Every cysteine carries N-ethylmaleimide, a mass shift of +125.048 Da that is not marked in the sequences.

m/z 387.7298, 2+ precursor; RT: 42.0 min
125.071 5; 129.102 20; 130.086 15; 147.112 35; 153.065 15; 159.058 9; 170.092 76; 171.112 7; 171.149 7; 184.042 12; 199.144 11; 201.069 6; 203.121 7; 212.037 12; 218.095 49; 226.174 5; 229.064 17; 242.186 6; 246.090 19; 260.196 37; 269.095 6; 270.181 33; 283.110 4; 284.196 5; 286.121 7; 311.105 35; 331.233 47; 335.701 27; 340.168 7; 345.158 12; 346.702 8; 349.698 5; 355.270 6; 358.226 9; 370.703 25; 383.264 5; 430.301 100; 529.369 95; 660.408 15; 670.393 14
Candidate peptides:
1) NMVVALK (0.99)
Elemental formula: C34H63N9O9S | Backbone bonds with an ion: 6 of 6 | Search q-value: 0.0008 | Measured neutral mass: 773.445 Da
Fragment ions:
430.301  y_4
529.369  y_5
218.095  a_2
331.233  y_3
260.196  y_2
147.112  y_1
270.181  int(VVA)
129.102  y_1-H2O
246.090  b_2
229.064  b_2-NH3
660.408  y_6
130.086  y_1-NH3
345.158  b_3
199.144  int(VV)
171.112  int(VA)
171.149  int(VV-CO)
242.186  y_2-H2O
383.264  int(VVAL)
284.196  int(VAL)

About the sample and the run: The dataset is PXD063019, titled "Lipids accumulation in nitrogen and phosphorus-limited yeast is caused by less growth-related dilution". Species in the dataset: Yarrowia lipolytica and Rhodotorula toruloides. Sample details: strain: IFO0880; material: cells; method: label-free data-dependent acquisition, Orbitrap Fusion Lumos. Enzyme used for proteolysis: trypsin. Fragmentation type: HCD.